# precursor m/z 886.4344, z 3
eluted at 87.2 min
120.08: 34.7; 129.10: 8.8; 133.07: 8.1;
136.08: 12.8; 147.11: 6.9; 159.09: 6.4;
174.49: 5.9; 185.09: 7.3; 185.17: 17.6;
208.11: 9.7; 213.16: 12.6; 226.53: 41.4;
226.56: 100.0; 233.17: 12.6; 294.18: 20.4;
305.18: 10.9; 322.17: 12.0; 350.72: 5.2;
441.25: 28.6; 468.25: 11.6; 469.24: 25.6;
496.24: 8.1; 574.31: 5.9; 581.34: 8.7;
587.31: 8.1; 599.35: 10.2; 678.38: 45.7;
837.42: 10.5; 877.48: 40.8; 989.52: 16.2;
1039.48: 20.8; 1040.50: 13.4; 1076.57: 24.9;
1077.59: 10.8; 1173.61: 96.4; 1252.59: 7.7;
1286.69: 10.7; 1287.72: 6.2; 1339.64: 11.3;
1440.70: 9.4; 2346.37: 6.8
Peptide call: IVFGSSPSTAAQATSNVSDWYELAR
ID confidence: probable, 90%
Runners-up: none
PTMs: none
Molecular formula: C117H177N31O40
Calculated monoisotopic mass: 2656.2769 Da
Bond coverage: 5 of 24
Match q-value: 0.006
Protein: Uncharacterized protein (FOMPIDRAFT_66542, S8DST3)
Explained peaks:
m/z 120.08: imm(F)
m/z 136.08: imm(Y)
m/z 159.09: imm(W)
m/z 185.17: a(2)+
m/z 213.16: b(2)+
m/z 837.42: y(6)+
m/z 1039.48: y(8)+
m/z 1252.59: y(10)+
m/z 1339.64: y(11)+
Probably mixed in: QPIFLPSPVDPLYSAK (2+), giving y(1)+ 147.11, y(3)+ 305.18, b(5)+ 599.35, y(6)+ 678.38, y(11)+ 1173.61, y(12)+ 1286.69

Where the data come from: The sample originates from Fomitopsis pinicola. Protease used: trypsin. Instrument: Orbitrap Exploris 480.